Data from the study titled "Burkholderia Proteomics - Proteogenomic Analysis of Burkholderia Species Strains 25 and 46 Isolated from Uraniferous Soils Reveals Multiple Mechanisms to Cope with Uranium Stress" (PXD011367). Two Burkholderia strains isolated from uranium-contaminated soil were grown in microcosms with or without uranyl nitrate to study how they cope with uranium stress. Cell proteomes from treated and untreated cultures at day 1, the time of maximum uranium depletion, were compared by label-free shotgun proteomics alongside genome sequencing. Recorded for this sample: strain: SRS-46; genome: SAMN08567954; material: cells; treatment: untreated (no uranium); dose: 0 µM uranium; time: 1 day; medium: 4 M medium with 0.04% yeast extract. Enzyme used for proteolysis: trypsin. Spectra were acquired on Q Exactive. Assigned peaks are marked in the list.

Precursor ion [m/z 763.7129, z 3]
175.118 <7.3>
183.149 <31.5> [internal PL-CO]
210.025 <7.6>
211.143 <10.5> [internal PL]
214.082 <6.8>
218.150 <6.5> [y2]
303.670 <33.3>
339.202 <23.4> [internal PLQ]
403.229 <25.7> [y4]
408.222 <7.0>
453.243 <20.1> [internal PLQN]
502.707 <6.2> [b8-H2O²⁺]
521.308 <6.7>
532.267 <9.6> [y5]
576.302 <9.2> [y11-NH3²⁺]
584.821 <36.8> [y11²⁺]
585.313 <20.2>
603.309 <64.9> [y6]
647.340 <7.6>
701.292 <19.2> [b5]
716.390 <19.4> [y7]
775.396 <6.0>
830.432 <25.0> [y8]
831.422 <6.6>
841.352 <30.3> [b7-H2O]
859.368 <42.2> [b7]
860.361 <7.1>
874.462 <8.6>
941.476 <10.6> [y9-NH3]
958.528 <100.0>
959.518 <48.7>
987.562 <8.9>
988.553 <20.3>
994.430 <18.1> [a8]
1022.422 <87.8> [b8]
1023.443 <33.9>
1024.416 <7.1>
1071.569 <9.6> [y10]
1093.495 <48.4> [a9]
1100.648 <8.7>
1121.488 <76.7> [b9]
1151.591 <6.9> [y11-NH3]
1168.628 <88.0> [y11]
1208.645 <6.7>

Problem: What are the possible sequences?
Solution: {"ERWNDGTYVPLQNIAEGQAK": "firm"}

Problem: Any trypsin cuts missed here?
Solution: Yes, 1: after R2.

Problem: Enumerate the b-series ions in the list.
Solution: b5, b7, b8 and b9.